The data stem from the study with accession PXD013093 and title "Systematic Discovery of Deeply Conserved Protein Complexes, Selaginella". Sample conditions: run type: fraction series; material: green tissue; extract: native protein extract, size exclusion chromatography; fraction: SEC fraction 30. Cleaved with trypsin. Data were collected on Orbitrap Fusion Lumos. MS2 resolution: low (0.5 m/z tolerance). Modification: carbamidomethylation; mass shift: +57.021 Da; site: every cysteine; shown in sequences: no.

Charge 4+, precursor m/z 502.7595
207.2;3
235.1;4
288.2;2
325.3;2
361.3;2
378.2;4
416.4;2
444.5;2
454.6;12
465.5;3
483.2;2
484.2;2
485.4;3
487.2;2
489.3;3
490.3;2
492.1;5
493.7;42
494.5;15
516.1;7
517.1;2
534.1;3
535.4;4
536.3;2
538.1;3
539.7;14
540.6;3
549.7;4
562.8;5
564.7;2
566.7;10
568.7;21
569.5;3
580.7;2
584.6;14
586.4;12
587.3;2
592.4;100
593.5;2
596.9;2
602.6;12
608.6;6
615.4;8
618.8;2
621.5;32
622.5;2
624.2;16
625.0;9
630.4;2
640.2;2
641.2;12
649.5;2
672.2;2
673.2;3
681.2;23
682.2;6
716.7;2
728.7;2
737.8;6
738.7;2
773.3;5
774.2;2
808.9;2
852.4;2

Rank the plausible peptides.
* FSASAAINDGGWHHIVAVR: firm

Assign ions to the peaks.
- 207.2: a2
- 235.1: b2
- 288.2: b3-H2O
- 454.6: y12 3+
- 535.4: b6
- 536.3: b6 isotope
- 539.7: y15 3+
- 566.7: y10 2+
- 568.7: y16 3+
- 592.4: y17 3+
- 621.5: y18 3+
- 624.2: y11 2+
- 681.2: y12 2+

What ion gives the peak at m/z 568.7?
Identity of m/z 568.7: y16 3+ - the last 16 residues (SAAINDGGWHHIVAVR), charge 3+.